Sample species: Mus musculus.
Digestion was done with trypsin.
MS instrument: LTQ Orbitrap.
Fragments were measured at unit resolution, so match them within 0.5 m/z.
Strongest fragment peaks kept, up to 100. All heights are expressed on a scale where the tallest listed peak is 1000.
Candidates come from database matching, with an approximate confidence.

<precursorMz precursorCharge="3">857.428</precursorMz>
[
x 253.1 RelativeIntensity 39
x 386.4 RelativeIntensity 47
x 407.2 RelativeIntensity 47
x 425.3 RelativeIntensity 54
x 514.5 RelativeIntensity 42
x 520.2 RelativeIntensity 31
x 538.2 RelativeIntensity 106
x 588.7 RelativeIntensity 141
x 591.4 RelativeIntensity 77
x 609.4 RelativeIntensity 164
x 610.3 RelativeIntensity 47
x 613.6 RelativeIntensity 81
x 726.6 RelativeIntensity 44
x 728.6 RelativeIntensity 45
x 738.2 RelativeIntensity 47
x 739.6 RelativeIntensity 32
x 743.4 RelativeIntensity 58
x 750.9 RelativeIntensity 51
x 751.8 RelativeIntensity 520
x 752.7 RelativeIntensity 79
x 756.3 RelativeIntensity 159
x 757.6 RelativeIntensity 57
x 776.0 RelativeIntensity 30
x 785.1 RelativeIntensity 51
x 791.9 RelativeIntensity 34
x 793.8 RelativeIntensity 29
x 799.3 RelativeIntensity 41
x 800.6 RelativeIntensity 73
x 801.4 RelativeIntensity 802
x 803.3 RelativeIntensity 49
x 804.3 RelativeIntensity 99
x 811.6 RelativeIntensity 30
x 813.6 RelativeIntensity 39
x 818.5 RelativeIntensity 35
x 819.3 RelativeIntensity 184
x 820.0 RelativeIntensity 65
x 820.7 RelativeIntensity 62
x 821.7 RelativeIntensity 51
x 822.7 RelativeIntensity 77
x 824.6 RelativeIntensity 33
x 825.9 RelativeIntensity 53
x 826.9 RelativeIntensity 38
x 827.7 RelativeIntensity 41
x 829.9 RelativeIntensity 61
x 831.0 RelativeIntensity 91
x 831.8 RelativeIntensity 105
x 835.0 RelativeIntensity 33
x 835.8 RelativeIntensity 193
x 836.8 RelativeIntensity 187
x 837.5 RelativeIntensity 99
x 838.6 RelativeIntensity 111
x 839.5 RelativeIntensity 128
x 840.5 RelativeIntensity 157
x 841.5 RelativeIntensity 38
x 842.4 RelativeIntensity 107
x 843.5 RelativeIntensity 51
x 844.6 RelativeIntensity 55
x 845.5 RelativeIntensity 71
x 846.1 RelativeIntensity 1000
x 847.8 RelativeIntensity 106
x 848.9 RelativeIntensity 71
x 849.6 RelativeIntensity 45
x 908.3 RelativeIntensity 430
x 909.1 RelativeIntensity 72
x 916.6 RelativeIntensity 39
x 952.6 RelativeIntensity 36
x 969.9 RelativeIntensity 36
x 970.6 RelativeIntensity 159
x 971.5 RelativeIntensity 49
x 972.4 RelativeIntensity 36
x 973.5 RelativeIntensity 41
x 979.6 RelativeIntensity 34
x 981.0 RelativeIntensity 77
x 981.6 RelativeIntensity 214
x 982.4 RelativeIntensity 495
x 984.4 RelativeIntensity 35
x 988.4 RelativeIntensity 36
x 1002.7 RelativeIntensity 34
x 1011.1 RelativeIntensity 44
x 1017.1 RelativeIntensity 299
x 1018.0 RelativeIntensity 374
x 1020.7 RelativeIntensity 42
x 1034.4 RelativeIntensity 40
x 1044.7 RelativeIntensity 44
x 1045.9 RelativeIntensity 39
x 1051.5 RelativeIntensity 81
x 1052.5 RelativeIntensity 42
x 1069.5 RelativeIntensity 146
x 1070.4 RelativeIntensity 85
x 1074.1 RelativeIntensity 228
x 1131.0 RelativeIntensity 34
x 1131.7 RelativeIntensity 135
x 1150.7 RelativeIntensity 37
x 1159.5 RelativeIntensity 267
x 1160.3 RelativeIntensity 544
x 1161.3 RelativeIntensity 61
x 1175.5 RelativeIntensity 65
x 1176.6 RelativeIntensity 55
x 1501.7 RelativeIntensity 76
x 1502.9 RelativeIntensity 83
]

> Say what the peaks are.
y5 613.6
y10(2+) 588.7
y13 1501.7
y13(2+) 751.8
y14(2+) 801.4
y16(2+) 908.3
y17(2+) 981.6
y18(2+) 1017.1
y21(2+) 1159.5
y22(3+) 819.3
b2 253.1
b5 538.2
b6 609.4
b7 756.3
b10 1069.5
b18(2+) 979.6
b4-H2O 407.2
b5-H2O 520.2
b10-H2O 1051.5
b8-H2O or y7-NH3 837.5
b9 or b18-H2O(2+) 970.6
b6 iso1 610.3
b10-H2O iso1 1052.5
b10 iso1 1070.4
y13 iso1 1502.9

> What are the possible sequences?
DHGDLAFVDVPNDSSFQIVKNPR
Probability: 99%
Not ruled out: none